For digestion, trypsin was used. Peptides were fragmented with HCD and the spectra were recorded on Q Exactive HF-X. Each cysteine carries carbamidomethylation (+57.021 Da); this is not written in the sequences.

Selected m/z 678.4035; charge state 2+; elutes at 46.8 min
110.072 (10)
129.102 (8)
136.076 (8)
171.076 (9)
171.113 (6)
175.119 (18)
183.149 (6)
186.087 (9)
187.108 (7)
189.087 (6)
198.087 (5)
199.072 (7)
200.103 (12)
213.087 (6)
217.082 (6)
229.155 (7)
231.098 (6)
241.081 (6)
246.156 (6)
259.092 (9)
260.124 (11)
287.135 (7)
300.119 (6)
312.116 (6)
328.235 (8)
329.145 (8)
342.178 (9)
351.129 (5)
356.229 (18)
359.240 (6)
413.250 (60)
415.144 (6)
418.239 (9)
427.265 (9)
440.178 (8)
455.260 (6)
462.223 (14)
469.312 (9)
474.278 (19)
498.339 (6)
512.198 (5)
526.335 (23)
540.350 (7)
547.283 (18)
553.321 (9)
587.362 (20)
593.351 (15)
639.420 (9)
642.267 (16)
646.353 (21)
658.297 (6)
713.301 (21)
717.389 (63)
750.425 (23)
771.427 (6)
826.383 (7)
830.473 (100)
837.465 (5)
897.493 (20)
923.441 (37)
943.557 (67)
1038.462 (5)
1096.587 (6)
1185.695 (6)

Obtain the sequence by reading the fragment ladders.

A neutral mass of 1354.792 Da follows from the precursor at m/z 678.4035 with charge 2+.

Here is the y series, read from the C-terminus and starting from water plus a proton (19.018):
y1 175.119: +156.101 = R
y2 246.156: +71.037 = A
y4 418.239: +172.083 = a mass that would fit A + T
y5 547.283: +129.044 = E
y6 646.353: +99.070 = V
y7 717.389: +71.036 = A
y8 830.473: +113.084 = L/I
y9 943.557: +113.084 = L/I
y(n) 1185.695: +242.138 = a mass that would fit E + L/I, or K + N
Intact peptide (MH+) less the final y ion: 170.10 = a mass that would fit A + V, or G + L/I

Starting from a proton (1.007), the b series reads from the N-terminus:
b2 171.113: +170.106 = a mass that would fit A + V, or G + L/I
b(n) 413.250: +242.137 = a mass that would fit E + L/I, or K + N
b(n) 526.335: +113.085 = L/I
b(n) 639.420: +113.085 = L/I

From these steps alone: <gap 170.106><gap 242.137>LLAVE<gap 172.083>AR. Each L may be isoleucine.

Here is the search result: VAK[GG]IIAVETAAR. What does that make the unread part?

- VA: calculated 170.106, observed 170.106
- K[GG]: calculated 242.138, observed 242.137
- TA: calculated 172.085, observed 172.083
Total: 1354.793 Da calculated, 1354.792 Da from the precursor.

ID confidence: 99%
What each peak is: 171.113: b2, 175.119: y1, 213.087: ET-18 internal, 231.098: ET internal, 246.156: y2, 328.235: K[GG]I-28 internal, 356.229: K[GG]I internal, 413.250: b3, 418.239: y4, 427.265: AK[GG]I internal, 469.312: K[GG]II internal, 498.339: a4, 526.335: b4, 540.350: AK[GG]II internal, 547.283: y5, 593.351: y10^2, 639.420: b5, 646.353: y6, 717.389: y7, 830.473: y8, 943.557: y9, 1185.695: y10